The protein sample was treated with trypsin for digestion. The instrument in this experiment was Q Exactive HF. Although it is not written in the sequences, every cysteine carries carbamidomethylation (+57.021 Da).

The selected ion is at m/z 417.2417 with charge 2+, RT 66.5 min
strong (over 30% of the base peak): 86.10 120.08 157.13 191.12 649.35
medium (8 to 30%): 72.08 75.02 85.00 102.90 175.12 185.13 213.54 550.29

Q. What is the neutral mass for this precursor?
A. 832.469 Da. Working: subtract the proton mass 1.00728 from the m/z, then multiply by 2.

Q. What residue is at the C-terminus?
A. Arginine (R)

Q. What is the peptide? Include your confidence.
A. AIVLMMR (prob. 95%)

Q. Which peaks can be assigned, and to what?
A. 72.08 [imm V]; 86.10 [imm L/I]; 157.13 [a2]; 175.12 [y1]; 185.13 [b2]; 550.29 [y4]; 649.35 [y5]

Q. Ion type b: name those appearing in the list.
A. b2.

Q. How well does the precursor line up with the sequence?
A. Taking 417.2404 as the calculated m/z, the error equals +3.1 ppm.

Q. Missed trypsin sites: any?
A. Count: 0.

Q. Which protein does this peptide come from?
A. Cytochrome bc1 complex Rieske iron-sulfur subunit (F6W70_10195, A0AAD3X840, Microbacterium maritypicum), residues 251 to 257; number of other genes with the same peptide: 2.